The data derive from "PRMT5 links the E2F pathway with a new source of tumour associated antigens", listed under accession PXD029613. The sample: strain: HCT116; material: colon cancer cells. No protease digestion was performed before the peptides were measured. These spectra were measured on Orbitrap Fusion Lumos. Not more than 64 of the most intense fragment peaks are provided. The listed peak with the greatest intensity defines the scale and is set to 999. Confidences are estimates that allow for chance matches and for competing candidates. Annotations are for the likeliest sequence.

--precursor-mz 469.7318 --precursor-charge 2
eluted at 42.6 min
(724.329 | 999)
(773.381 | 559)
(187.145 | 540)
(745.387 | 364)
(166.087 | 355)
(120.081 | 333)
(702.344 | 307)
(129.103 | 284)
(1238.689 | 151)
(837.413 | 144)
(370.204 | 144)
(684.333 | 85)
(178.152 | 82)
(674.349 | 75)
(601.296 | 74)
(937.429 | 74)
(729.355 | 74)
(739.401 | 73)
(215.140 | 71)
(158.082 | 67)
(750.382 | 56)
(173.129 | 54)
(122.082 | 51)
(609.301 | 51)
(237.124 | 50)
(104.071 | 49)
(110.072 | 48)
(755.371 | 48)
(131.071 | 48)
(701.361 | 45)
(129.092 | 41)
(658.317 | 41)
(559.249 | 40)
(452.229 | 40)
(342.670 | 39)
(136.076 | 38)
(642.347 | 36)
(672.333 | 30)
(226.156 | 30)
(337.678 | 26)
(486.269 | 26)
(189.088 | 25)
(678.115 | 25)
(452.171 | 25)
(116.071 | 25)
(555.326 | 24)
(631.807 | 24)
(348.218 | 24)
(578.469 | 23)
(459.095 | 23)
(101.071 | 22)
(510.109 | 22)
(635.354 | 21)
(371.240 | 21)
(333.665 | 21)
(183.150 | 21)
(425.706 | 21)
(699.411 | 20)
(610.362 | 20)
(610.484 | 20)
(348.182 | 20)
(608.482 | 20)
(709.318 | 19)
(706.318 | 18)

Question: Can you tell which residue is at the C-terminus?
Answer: Phenylalanine, symbol F.

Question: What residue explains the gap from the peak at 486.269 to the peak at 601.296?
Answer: That is a gap of 115.027, so it matches aspartate (D) (residue mass 115.027).

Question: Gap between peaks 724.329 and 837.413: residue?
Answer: A gap of 113.084 fits leucine or isoleucine (L/I), residue mass 113.084.

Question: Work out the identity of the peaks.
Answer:
166.087 y1 +F
237.124 y2 +A
609.301 y5 +RDT
724.329 y6 +D
837.413 y7 +I
215.140 b2 +TI
486.269 b4 +DR
601.296 b5 +D
702.344 b6 +T
773.381 b7 +A
706.318 y6-18
684.333 b6-18
342.670 b6-18^2
755.371 b7-18
187.145 a2
674.349 a6
745.387 a7
120.081 F immonium

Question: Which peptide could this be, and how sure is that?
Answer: TIDRDTAF
Confidence: 0.99
Could also be: -

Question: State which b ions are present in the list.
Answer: b2, b4, b5, b6 and b7.

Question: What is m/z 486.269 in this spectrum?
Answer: m/z 486.269 is labelled b4, which refers to the first 4 residues (TIDR), charge 1+.

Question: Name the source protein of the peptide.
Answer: HEAT repeat-containing protein 1 (HEATR1, Q9H583), residues 38 to 45.

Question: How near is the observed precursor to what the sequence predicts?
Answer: Calculated m/z 469.7325 implies an error of -1.6 ppm.